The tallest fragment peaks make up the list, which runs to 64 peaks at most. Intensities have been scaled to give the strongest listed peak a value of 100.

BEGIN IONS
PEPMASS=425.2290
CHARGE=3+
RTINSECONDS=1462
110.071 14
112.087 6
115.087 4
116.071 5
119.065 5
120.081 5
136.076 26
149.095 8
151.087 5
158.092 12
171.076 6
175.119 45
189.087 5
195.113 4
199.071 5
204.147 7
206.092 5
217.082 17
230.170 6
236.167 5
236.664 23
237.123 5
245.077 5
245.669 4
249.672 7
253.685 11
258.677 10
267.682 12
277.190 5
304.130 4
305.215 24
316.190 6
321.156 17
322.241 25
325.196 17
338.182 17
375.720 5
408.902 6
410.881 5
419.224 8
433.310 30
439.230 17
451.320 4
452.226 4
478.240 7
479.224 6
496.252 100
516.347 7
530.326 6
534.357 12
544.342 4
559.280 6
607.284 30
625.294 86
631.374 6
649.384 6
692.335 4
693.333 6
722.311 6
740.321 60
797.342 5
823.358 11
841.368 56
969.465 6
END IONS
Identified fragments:
175.119,y1 +R
338.182,y2 +Y
439.230,y3 +T
496.252,y4 +G
625.294,y5 +E
740.321,y6 +D
841.368,y7 +T
433.310,b1 +(+304.21)-K
534.357,b2 +T
267.682,b2^2
649.384,b3 +D
325.196,b3^2
158.092,y1-17
321.156,y2-17
478.240,y4-18
479.224,y4-17
607.284,y5-18
722.311,y6-18
823.358,y7-18
516.347,b2-18
258.677,b2-18^2
631.374,b3-18
316.190,b3-18^2
419.224,precursor-18^3
189.087,internal TD-28
199.071,internal TD-18
217.082,internal TD
245.077,internal DE
112.087,R-17 immonium
136.076,Y immonium
305.215,whole tag
Proposed sequence: (+304.21)-KTDEGTYR
Match confidence: very strong
Modified residues: a TMTpro tag on the N-terminus
Monoisotopic mass: 1272.6635 Da
Intensity explained: 75%
Backbone bonds with an ion: 7 of 7
Protein match: Neural cell adhesion molecule 1 (Ncam1, P13595)
Protein's organism: Mus musculus
Measured neutral mass: 1272.665 Da

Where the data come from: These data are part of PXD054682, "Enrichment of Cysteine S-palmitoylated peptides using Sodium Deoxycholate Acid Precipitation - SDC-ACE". The study covers Acyrthosiphon pisum and Mus musculus. Sample details: material: tissue membrane protein fraction (pooled TMT mix of six tissues); tmt channels: kidney, heart, brain, liver, brown adipose tissue, white adipose tissue (2 replicates each), tissue mixture; extract: SDC-ACE enriched de-palmitoylated peptides; method: TMTpro labelling, high pH RP fractionation, Orbitrap Exploris 480, HCD; fraction: high pH fraction 05. Peptides were generated by digestion with trypsin. Spectra were acquired by HCD fragmentation.